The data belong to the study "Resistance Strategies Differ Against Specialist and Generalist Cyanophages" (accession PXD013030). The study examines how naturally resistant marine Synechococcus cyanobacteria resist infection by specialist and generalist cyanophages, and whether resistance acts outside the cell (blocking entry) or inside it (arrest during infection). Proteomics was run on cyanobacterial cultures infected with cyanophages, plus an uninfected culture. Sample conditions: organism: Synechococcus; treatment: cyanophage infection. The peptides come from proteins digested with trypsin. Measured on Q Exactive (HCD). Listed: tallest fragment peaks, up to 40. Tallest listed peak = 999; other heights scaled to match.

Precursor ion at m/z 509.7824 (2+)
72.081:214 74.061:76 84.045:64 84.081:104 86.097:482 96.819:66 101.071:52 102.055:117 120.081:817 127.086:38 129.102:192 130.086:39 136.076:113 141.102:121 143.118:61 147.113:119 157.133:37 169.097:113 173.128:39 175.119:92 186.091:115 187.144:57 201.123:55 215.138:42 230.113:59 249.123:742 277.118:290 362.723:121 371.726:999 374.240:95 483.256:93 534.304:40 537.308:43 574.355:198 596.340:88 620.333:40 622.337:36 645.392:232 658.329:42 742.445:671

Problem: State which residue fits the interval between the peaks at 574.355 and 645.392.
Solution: The gap equals 71.037 and corresponds to alanine (A), which has a residue mass of 71.037.

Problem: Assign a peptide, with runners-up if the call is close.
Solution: FEPATVNIK
Match confidence: very strong
Other candidates: none

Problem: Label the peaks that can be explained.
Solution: imm V = 72.081, imm T = 74.061, imm E-H2O = 84.045, imm K-NH3 = 84.081, imm L/I = 86.097, imm E = 102.055, imm F = 120.081, y1-H2O = 129.102, y1-NH3 = 130.086, int PA-CO = 141.102, y1 = 147.113, int PA = 169.097, int TV-CO = 173.128, int TV = 201.123, a2 = 249.123, b2 = 277.118, y7-H2O++ = 362.723, y7++ = 371.726, y3 = 374.240, int PATVN = 483.256, y5 = 574.355, int PATVNI = 596.340, y6 = 645.392, y7 = 742.445

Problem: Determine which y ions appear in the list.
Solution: y1, y3, y5, y6 and y7.

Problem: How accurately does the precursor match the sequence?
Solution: The mass error is +0.7 ppm, as the calculated m/z is 509.7820.

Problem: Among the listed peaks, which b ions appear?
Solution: b2.